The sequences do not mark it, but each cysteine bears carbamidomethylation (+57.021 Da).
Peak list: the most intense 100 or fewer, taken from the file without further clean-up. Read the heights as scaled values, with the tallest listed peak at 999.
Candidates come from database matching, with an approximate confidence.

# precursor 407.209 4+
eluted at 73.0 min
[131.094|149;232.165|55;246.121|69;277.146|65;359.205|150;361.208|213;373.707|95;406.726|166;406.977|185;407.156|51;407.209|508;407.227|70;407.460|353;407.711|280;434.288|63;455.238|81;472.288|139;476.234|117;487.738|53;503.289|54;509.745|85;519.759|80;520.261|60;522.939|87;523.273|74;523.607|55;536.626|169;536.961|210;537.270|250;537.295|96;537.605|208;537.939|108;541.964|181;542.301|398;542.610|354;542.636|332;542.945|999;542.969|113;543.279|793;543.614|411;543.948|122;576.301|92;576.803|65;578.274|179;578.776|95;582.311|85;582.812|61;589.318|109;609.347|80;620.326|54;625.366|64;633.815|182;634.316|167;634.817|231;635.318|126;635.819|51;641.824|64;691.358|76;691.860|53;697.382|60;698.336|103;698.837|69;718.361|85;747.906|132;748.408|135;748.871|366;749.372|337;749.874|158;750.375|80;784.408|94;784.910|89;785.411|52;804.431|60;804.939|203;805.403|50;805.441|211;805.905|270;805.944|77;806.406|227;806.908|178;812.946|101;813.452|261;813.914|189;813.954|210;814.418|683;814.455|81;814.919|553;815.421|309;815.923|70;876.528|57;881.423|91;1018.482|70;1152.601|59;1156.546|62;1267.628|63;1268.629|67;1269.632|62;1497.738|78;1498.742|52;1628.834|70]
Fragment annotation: 407.209 -> parent 4+; 748.871 -> c12 2+; 542.610 -> parent 3+; 407.460 -> parent 4+ 13C; 749.372 -> c12 2+ 13C; 407.711 -> parent 4+ 13C2; 634.817 -> c10 2+; 361.208 -> c3; 633.815 -> z10 2+; 578.274 -> c9 2+; 634.316 -> z10 2+ 13C; 749.874 -> c12 2+ 13C2; 359.205 -> z3; 131.094 -> z1; 472.288 -> z4; 635.318 -> c10 2+ 13C; 476.234 -> c4; 589.318 -> c5; 698.336 -> z11 2+; 578.776 -> c9 2+ 13C; 373.707 -> z6 2+; 576.301 -> z9 2+; 881.423 -> c7; 718.361 -> c6; 509.745 -> c8 2+; 455.238 -> z7 2+; 609.347 -> z5; 519.759 -> z8 2+; 750.375 -> c12 2+ 13C3; 691.358 -> c11 2+; 1018.482 -> c8; 698.837 -> z11 2+ 13C; 246.121 -> z2; 1268.629 -> c10; 576.803 -> z9 2+ 13C; 625.366 -> y5; 1267.628 -> z10+H; 1269.632 -> c10 13C; 520.261 -> z8 2+ 13C; 1152.601 -> z9+H; 232.165 -> c2; 691.860 -> c11 2+ 13C; 635.819 -> c10 2+ 13C2
Candidates: {"LTEDLEYHHLLDK": 0.99}
Mods: none
Monoisotopic mass: 1624.8097 Da
Share of listed intensity explained: 37%
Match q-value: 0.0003
Residues the ladder does not order: L1-T2

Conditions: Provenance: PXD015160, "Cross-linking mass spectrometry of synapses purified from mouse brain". The sample was obtained from Mus musculus. Proteolysis was carried out with trypsin. Setup: LTQ Orbitrap, ETD.